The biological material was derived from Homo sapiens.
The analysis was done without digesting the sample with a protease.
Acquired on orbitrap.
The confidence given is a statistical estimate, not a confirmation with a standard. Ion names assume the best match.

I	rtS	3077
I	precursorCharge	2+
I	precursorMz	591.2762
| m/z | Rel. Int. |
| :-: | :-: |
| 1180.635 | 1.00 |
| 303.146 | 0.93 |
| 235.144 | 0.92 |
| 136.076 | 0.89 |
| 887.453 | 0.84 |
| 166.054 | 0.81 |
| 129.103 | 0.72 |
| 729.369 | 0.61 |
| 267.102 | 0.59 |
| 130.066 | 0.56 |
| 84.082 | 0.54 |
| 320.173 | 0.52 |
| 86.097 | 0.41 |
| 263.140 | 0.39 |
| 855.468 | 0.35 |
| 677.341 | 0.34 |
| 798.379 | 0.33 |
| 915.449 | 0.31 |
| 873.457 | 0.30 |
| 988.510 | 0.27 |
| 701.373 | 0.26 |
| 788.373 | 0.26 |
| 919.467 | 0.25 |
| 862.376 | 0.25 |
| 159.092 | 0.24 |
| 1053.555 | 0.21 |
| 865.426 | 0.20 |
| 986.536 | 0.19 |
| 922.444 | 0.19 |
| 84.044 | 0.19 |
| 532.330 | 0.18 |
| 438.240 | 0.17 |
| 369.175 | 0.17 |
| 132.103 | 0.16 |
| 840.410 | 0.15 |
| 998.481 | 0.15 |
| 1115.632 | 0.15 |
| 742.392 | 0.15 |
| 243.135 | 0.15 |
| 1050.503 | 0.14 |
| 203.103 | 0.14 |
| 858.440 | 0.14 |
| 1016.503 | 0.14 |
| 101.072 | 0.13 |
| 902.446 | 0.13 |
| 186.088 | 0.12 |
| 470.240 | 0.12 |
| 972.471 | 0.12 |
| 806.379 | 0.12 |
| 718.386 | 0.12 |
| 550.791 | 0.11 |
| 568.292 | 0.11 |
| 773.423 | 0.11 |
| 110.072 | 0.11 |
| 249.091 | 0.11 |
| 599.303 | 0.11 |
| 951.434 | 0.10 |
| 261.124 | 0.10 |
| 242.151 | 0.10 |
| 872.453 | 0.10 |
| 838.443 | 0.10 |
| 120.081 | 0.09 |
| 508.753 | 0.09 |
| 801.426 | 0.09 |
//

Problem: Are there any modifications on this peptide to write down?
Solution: Yes, it is modified: oxidation on M9.

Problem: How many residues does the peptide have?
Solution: 9 residues.

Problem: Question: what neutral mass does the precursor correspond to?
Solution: With 1.00728 as the proton mass, (m/z − 1.00728) × 2 = 1180.538 Da.

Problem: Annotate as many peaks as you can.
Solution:
y1: 166.054
y2: 267.102
y7: 862.376
b2: 320.173
b6: 729.369
b7: 915.449
b8: 1016.503
b8²⁺: 508.753
y2-CH4SO: 203.103
y2-H2O: 249.091
y7-CH4SO: 798.379
b2-NH3: 303.146
b8-H2O: 998.481
a6: 701.373
a7: 887.453
imm(Q-NH3): 84.044
imm(Q): 101.072
imm(Y): 136.076
imm(W): 159.092

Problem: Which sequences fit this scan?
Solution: YRPPSQWTM[Oxidation]
Confidence: secure

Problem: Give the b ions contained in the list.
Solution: b2, b6, b7 and b8.